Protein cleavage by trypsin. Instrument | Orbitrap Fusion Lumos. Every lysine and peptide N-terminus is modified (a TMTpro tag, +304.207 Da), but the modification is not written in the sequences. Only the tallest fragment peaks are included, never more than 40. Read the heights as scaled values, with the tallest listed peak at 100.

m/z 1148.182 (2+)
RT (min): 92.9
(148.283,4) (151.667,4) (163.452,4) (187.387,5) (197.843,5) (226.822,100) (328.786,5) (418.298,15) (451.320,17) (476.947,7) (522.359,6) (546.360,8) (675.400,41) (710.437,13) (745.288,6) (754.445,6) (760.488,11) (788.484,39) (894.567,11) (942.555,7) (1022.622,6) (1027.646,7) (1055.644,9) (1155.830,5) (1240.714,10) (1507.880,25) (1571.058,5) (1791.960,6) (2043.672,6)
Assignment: IQELPGIFAQALSTAK - confident, 99%
Modifications: only the fixed ones
Elemental formula: C93[13C]14H177N21[15N]4O29
Calculated mass: 2294.3495 Da
Matched intensity: 59%
Bonds covered: 11 of 15
Identified fragments: [(418.298, "b_1"), (451.320, "y_1"), (522.359, "y_2"), (546.360, "b_2"), (675.400, "b_3"), (710.437, "y_4"), (754.445, "y_12^2"), (760.488, "a_4"), (788.484, "b_4"), (894.567, "y_6"), (942.555, "b_6"), (1022.622, "y_7"), (1027.646, "a_7"), (1055.644, "b_7"), (1240.714, "y_9"), (1507.880, "y_12")]